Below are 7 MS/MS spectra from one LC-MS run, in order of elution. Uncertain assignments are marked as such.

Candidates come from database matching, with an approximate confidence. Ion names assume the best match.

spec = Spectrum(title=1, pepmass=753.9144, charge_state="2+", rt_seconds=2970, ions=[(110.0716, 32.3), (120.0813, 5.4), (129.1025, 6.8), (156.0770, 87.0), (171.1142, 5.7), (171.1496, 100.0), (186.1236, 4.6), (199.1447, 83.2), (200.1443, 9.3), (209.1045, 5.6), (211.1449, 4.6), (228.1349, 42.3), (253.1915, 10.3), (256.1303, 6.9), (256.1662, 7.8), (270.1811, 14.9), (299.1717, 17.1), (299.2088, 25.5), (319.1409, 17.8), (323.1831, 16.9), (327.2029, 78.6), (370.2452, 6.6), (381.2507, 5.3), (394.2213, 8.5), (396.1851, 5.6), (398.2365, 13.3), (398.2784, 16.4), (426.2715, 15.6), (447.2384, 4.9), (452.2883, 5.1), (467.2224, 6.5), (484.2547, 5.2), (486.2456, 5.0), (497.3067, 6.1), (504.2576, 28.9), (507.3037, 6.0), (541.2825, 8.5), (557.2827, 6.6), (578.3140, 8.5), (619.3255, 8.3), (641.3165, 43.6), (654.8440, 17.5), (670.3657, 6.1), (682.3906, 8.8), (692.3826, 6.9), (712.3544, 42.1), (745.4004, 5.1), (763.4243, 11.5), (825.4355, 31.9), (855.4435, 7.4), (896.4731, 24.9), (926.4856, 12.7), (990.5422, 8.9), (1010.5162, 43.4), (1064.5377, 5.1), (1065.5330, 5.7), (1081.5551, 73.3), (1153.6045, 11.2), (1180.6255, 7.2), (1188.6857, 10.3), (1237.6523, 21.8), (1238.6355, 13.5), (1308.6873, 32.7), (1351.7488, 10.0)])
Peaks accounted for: 156.0770 -> y1 +H | 319.1409 -> y2 +Y | 504.2576 -> y3 +K[Carbamidomethyl] | 641.3165 -> y4 +H | 712.3544 -> y5 +A | 825.4355 -> y6 +L | 896.4731 -> y7 +A | 1010.5162 -> y8 +N | 1081.5551 -> y9 +A | 541.2825 -> y9^2 | 1180.6255 -> y10 +V | 1237.6523 -> y11 +G | 619.3255 -> y11^2 | 1308.6873 -> y12 +A | 654.8440 -> y12^2 | 199.1447 -> b2 +VV | 270.1811 -> b3 +A | 327.2029 -> b4 +G | 426.2715 -> b5 +V | 497.3067 -> b6 +A | 682.3906 -> b8 +NA | 1188.6857 -> b12 | 1351.7488 -> b13 +Y | 486.2456 -> y3-18 | 1064.5377 -> y9-17 | 171.1496 -> a2 | 299.2088 -> a4 | 398.2784 -> a5 | 745.4004 -> p-17^2 | 171.1142 -> internal VA | 209.1045 -> internal AH | 228.1349 -> internal VAG | 256.1662 -> internal ALA | 299.1717 -> internal NAL | 323.1831 -> internal HK[Carbamidomethyl] | 394.2213 -> internal AHK[Carbamidomethyl] | 507.3037 -> internal LAHK[Carbamidomethyl] | 557.2827 -> internal AHK[Carbamidomethyl]Y | 110.0716 -> imm. H | 1065.5330 -> y9-17 isotope
Sequences that fit:
1) VVAGVANALAHK[Carbamidomethyl]YH (prob. 0.70)
2) VVAGVANALAH[Carbamidomethyl]KYH (prob. 0.05)
3) something else (prob. 0.25)
These differ only in where the modification sits.

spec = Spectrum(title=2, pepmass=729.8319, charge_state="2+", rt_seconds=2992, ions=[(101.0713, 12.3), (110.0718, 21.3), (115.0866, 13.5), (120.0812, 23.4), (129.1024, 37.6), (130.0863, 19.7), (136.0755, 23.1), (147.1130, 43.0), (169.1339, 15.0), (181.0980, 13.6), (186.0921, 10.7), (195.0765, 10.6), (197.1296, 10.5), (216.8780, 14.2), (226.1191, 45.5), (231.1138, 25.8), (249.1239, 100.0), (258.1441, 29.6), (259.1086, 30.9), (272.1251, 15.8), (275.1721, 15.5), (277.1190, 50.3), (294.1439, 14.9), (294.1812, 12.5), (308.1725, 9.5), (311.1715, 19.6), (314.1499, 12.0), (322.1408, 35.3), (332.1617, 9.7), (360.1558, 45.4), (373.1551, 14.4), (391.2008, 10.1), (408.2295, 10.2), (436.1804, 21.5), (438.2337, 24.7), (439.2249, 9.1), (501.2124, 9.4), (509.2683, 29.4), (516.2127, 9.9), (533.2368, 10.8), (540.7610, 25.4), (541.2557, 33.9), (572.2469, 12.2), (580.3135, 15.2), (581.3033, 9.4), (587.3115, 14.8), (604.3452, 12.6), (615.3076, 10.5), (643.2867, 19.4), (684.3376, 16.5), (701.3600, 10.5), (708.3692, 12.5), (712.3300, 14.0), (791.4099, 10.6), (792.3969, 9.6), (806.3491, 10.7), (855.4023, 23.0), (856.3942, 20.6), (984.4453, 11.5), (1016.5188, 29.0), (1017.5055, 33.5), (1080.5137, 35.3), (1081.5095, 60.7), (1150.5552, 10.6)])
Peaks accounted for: 147.1130 -> y1 +K | 275.1721 -> y2 +Q | 438.2337 -> y3 +Y | 509.2683 -> y4 +A | 580.3135 -> y5 +A | 708.3692 -> y6 +Q | 855.4023 -> y7 +M[Oxidation] | 984.4453 -> y8 +Q[Deamidated] | 1081.5095 -> y9 +P | 541.2557 -> y9^2 | 277.1190 -> b2 +EF | 129.1024 -> y1-18 | 130.0863 -> y1-17 | 258.1441 -> y2-17 | 791.4099 -> y7-64 | 1017.5055 -> y9-64 | 259.1086 -> b2-18 | 360.1558 -> b3-18 | 249.1239 -> a2 | 101.0713 -> imm. Q | 120.0812 -> imm. F | 136.0755 -> imm. Y
Sequences that fit:
1) EFTPQ[Deamidated]M[Oxidation]QAAYQK (prob. 0.98)

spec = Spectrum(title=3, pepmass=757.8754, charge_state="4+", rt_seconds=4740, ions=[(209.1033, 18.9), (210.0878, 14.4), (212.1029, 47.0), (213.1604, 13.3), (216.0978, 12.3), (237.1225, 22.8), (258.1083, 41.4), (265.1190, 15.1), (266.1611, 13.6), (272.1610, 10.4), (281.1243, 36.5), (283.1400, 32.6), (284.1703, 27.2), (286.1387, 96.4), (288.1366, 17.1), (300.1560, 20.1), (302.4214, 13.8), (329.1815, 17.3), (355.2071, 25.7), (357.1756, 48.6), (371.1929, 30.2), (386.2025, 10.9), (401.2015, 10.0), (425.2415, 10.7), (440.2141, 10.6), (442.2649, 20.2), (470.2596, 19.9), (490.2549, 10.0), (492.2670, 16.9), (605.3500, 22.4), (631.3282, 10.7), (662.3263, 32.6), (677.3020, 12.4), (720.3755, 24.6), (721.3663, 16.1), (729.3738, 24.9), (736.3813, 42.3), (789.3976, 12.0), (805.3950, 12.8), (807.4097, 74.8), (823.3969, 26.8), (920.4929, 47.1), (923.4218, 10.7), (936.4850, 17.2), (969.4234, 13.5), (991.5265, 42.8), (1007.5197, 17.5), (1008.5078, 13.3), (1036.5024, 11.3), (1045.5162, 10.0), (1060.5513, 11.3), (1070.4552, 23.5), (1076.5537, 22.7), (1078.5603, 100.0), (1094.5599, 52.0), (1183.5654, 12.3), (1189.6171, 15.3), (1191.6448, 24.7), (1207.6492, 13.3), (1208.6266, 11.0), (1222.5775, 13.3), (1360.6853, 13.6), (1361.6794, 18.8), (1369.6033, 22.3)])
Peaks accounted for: 284.1703 -> y2 +HK | 355.2071 -> y3 +A | 492.2670 -> y4 +H | 605.3500 -> y5 +L | 720.3755 -> y6 +D | 807.4097 -> y7 +S | 920.4929 -> y8 +L | 991.5265 -> y9 +A | 1078.5603 -> y10 +S | 1191.6448 -> y11 +L | 286.1387 -> b3 +VAD | 357.1756 -> b4 +A | 470.2596 -> b5 +L | 266.1611 -> y2-18 | 789.3976 -> y7-18 | 1060.5513 -> y10-18 | 329.1815 -> a4 | 442.2649 -> a5 | 258.1083 -> internal ADA | 272.1610 -> internal ALS | 283.1400 -> internal PNA | 300.1560 -> internal DAL | 371.1929 -> internal ADAL | 386.2025 -> internal TNAV | 401.2015 -> internal DALT
Sequences that fit:
1) VADALTNAVAH[Oxidation]VDDM[Oxidation]PNALSALSDLHAHK (prob. 0.20)
2) VADALTNAVAHVDDM[Oxidation]P[Oxidation]NALSALSDLHAHK (prob. 0.15)
3) something else (prob. 0.65)
These differ only in where the modification sits.

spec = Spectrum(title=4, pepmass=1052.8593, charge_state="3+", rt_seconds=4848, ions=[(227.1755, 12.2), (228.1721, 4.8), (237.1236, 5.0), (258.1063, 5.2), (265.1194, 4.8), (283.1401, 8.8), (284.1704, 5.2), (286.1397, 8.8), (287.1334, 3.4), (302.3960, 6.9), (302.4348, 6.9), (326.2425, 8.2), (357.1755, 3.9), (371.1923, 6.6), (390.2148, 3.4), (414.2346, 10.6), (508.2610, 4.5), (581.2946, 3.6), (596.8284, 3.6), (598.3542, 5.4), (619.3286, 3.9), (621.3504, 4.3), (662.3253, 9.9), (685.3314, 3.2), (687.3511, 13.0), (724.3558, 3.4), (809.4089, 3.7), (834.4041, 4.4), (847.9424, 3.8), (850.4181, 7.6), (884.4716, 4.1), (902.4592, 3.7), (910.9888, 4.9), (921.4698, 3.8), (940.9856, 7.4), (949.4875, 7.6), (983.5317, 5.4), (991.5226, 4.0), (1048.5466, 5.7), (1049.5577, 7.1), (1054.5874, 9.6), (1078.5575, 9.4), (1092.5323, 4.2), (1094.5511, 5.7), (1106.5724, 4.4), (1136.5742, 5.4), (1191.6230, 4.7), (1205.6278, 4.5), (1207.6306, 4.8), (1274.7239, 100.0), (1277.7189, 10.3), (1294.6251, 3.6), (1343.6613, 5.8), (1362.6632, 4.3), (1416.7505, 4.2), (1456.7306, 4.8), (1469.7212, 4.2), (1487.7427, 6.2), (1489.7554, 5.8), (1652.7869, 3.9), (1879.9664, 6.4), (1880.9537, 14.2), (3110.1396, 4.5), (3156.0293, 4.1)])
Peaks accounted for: 284.1704 -> y2 +HK | 508.2610 -> y4 +H[Oxidation]A | 621.3504 -> y5 +L | 1094.5511 -> y10 | 1207.6306 -> y11 +L | 1489.7554 -> y14 +PNA | 228.1721 -> b2 +KV | 414.2346 -> b4 +AD | 598.3542 -> b6 +AL | 884.4716 -> b9 +TNA | 1054.5874 -> b11 +VA | 834.4041 -> b16^2
Sequences that fit:
1) KVADALTNAVAHVDDM[Oxidation]PNALSALSDLH[Oxidation]AHK (prob. 0.35)
2) something else (prob. 0.65)

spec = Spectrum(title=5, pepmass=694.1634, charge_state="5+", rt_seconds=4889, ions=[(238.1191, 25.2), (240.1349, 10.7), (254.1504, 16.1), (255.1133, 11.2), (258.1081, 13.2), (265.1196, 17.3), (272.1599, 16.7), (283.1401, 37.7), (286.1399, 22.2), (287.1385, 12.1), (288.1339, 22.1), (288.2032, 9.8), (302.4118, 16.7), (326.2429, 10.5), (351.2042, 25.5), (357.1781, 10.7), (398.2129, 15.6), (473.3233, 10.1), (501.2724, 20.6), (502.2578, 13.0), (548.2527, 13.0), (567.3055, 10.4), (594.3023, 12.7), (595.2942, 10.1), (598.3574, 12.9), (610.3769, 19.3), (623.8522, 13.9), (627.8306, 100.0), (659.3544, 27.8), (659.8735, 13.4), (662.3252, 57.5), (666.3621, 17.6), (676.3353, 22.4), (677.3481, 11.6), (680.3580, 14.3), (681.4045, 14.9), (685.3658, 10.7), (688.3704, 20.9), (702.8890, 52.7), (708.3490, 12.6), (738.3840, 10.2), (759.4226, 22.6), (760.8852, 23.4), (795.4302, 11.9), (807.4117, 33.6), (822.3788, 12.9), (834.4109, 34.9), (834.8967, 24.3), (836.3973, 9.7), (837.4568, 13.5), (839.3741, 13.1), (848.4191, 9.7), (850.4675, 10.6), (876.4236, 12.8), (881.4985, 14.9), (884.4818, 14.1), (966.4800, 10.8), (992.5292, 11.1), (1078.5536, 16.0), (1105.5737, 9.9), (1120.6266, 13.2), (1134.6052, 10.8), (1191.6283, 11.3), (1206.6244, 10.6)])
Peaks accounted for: 288.2032 -> y2 +LR | 473.3233 -> y3 +K[Carbamidomethyl] | 610.3769 -> y4 +H | 681.4045 -> y5 +A | 567.3055 -> y9^2 | 623.8522 -> y10^2 +L | 702.8890 -> y12^2 +SA | 759.4226 -> y13^2 +L | 598.3574 -> b6 | 884.4818 -> b9 +TNA | 1191.6283 -> b12 +VAH | 760.8852 -> b15^2 +VDD | 834.4109 -> b16^2 +M[Oxidation] | 795.4302 -> b8-18 | 966.4800 -> b19-18^2 | 254.1504 -> internal ALS-18 | 258.1081 -> internal ADA | 272.1599 -> internal ALS | 283.1401 -> internal PNA | 286.1399 -> internal VAD | 357.1781 -> internal VADA
Sequences that fit:
1) KVADALTNAVAHVDDM[Oxidation]PNALSALSDLHAHK[Carbamidomethyl]LR (prob. 0.30)
2) KVADALTNAVAHVDDM[Oxidation]PNALSALSDLHAH[Carbamidomethyl]KLR (prob. 0.05)
3) something else (prob. 0.65)
These differ only in where the modification sits.

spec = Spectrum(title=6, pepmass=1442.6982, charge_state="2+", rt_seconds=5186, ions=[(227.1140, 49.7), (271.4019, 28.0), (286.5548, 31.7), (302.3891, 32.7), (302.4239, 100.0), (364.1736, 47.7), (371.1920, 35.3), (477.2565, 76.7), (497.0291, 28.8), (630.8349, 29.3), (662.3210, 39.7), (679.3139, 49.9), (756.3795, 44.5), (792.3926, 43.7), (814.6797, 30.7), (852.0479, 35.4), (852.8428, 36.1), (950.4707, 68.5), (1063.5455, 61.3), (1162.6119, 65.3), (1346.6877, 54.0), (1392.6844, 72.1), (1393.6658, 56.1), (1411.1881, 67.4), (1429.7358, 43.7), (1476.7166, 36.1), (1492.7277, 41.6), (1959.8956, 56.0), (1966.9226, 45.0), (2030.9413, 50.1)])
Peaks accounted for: 227.1140 -> y2 +AH | 364.1736 -> y3 +H | 477.2565 -> y4 +L | 679.3139 -> y6 +SD | 792.3926 -> y7 +L | 950.4707 -> y9 +SA | 1492.7277 -> y14 | 756.3795 -> b8 | 1063.5455 -> b11 +VAH | 1162.6119 -> b12 +V | 1392.6844 -> b14 +DD | 371.1920 -> internal ADAL
Sequences that fit:
1) VADALTNAVAHVDDM[Oxidation]PNALSALSDLHAH (prob. 0.80)
2) VADALTNAVAHVDDMP[Oxidation]NALSALSDLHAH (prob. 0.05)
These differ only in where the modification sits.

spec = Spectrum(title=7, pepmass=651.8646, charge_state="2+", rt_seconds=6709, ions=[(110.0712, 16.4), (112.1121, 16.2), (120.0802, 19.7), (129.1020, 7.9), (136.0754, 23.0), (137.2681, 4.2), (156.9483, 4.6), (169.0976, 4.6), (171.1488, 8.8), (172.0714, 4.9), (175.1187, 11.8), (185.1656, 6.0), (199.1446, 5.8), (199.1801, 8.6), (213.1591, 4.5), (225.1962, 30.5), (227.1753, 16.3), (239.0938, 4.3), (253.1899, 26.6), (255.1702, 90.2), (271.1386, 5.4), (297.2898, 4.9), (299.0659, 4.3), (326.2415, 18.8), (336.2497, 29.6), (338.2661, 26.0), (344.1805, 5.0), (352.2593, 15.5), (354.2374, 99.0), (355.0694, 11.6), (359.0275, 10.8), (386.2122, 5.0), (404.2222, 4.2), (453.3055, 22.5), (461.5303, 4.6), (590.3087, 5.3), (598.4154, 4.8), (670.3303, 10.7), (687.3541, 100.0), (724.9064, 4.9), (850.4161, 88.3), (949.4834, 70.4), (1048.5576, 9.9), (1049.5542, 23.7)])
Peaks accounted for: 175.1187 -> y1 +R | 404.2222 -> y3 +TQ | 590.3087 -> y4 +W | 687.3541 -> y5 +P | 344.1805 -> y5^2 | 850.4161 -> y6 +Y | 949.4834 -> y7 +V | 1048.5576 -> y8 +V | 255.1702 -> b2 +[Formyl]-LL | 354.2374 -> b3 +V | 453.3055 -> b4 +V | 386.2122 -> y3-18 | 670.3303 -> y5-17 | 227.1753 -> a2 | 326.2415 -> a3 | 171.1488 -> internal VV-28 | 185.1656 -> internal LV-28 | 199.1446 -> internal VV | 213.1591 -> internal LV | 136.0754 -> imm. Y
Sequences that fit:
1) [Formyl]-LLVVYPWTQR (prob. 0.90)

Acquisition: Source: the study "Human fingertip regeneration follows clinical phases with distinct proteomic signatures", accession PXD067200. The sample comes from Homo sapiens. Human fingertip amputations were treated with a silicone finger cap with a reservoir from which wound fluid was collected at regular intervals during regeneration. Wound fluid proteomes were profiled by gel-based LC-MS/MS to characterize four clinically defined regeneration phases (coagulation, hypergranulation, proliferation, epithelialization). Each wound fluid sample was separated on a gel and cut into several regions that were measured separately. Wound fluid proteins separated by gel; gel regions excised, reduced, alkylated, in-gel trypsin digested; retention time peptide standards spiked; nano-LC with trap column, 90 min gradient; Q Exactive HF data-dependent acquisition, label-free. Experimental condition: material: wound fluid; clinical group: fingertip amputation wound; treatment: silicone finger cap. The sample was digested using trypsin. MS/MS acquired on Q Exactive HF.